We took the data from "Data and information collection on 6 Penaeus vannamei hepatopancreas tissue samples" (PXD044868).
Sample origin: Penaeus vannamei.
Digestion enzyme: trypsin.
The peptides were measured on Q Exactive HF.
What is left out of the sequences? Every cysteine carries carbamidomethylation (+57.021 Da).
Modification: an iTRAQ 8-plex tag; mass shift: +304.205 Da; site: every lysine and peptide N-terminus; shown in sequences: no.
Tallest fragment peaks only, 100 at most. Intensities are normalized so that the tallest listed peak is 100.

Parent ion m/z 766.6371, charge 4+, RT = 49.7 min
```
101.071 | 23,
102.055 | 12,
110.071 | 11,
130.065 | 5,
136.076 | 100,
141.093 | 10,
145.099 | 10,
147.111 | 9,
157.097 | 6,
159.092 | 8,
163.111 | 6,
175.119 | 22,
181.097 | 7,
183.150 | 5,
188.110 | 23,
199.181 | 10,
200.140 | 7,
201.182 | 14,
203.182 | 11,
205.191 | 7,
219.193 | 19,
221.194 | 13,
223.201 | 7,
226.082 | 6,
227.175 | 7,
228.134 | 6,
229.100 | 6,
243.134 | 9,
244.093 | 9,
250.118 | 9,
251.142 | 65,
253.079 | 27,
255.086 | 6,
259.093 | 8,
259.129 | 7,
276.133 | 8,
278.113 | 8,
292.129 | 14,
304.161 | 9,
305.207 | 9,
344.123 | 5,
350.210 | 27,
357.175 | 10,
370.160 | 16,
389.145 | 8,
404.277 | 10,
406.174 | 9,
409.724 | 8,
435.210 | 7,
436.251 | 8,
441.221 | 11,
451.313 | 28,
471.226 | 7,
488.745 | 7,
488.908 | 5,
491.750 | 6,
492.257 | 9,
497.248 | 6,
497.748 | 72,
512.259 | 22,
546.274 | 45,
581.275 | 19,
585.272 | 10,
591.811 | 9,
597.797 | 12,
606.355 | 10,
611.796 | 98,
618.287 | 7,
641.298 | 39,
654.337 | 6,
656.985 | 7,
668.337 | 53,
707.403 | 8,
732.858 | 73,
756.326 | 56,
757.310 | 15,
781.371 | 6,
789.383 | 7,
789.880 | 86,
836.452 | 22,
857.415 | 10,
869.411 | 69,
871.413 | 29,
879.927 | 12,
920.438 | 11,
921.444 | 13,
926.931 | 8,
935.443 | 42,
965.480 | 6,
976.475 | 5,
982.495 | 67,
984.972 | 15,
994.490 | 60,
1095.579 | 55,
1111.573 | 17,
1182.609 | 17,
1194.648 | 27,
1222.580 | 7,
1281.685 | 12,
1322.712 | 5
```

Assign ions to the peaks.
136.076 immonium Y, 611.796 b8 2+, 789.880 b11 2+, 732.858 b10 2+, 497.748 b6 2+, 869.411 y7, 982.495 y8, 994.490 b6, 756.326 y6, 1095.579 y9, 668.337 b9 2+, 546.274 b7 2+, 935.443 b13 2+, 641.298 y5, 871.413 b12 2+, 1194.648 y10, 101.071 immonium Q, 175.119 y1, 512.259 y4, 984.972 b14 2+, 292.129 internal-YQ, 102.055 immonium E, 110.071 immonium H, 441.221 y3, 585.272 internal-PMLEN, 199.181 internal-IL-CO, 357.175 internal-LEN, 243.134 internal-LE, 244.093 internal-EN, 406.174 internal-NYQ, 250.118 internal-NY-CO, 304.161 y2, 278.113 internal-NY, 926.931 b13-NH3 2+, 1222.580 b8, 471.226 internal-PMLE, 200.140 internal-QV-CO, 227.175 internal-IL, 488.745 b6-H2O 2+, 435.210 y7 2+, 226.082 internal-EN-H2O, 781.371 b11-NH3 2+, 491.750 y8 2+, 228.134 internal-QV, 229.100 internal-PM, 976.475 b6-H2O, 1322.712 y11

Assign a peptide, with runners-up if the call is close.
1. REAMSDPMLENYQVILLDEAHER 0.99

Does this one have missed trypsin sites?
The sequence shows 1: after R1.

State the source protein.
RNA helicase (C7M84_010428, A0A423T422), residues 181 to 203.

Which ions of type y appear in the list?
y1, y2, y3, y4, y5, y6, y7, y8, y9, y10 and y11.